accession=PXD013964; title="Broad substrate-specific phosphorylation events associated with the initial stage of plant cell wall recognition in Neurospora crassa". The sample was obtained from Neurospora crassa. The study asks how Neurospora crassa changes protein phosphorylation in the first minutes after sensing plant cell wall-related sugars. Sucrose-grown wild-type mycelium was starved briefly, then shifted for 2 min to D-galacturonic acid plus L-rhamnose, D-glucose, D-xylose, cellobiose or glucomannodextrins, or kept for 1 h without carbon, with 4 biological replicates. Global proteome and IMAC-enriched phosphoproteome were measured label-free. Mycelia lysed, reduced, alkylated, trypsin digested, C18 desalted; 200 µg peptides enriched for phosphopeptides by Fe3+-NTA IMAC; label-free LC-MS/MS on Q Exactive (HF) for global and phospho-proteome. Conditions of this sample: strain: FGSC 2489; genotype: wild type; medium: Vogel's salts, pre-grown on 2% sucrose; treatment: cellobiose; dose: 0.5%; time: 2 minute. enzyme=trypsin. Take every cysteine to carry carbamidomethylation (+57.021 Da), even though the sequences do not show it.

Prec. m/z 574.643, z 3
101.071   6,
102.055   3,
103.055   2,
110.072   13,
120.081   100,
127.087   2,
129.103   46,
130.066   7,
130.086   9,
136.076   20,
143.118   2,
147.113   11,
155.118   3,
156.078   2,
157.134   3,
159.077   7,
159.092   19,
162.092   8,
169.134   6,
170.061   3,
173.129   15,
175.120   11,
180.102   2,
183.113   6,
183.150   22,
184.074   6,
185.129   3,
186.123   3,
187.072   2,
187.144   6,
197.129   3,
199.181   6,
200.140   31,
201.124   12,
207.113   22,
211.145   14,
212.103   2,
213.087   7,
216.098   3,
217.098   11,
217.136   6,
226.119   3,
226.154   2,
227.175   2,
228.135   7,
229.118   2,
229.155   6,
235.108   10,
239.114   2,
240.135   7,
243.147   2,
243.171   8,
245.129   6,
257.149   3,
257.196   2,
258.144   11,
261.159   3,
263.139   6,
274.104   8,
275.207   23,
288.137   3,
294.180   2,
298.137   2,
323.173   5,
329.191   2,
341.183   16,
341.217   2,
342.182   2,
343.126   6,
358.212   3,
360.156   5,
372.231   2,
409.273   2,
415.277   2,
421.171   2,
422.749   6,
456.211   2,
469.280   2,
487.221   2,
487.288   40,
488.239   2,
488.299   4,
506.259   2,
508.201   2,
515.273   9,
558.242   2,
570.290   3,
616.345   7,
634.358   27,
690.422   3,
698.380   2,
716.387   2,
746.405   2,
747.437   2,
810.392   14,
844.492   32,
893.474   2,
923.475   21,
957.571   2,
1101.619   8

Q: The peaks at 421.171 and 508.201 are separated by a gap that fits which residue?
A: They sit 87.030 apart, and that matches serine (S) (residue mass 87.032).

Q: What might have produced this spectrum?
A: FSADSIGSLPIFPDKK (prob. 99%)

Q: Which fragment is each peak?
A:
m/z 120.081: Imm-F
m/z 129.103: y1-18
m/z 487.288: y4
m/z 844.492: y7
m/z 634.358: y5
m/z 275.207: y2
m/z 207.113: a2
m/z 341.183: int. PDK
m/z 147.113: y1
m/z 258.144: int. SIG
m/z 217.098: b2-18
m/z 235.108: b2
m/z 130.086: y1-17
m/z 274.104: int. SAD
m/z 1101.619: y10
m/z 240.135: int. SIG-18
m/z 616.345: y5-18
m/z 422.749: y7^2+
m/z 360.156: int. FPD
m/z 358.212: int. PIF
m/z 570.290: int. PIFPD
m/z 288.137: b3-18
m/z 421.171: b4
m/z 469.280: y4-18
m/z 508.201: b5
m/z 257.196: y2-18
m/z 957.571: y8
m/z 747.437: y6
m/z 372.231: y3-18

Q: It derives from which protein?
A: Ribosome recycling factor domain-containing protein (NCU07494, Q7SG48), residues 156 to 171.

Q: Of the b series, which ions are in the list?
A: b2, b4 and b5.

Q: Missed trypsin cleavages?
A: 1: after K15.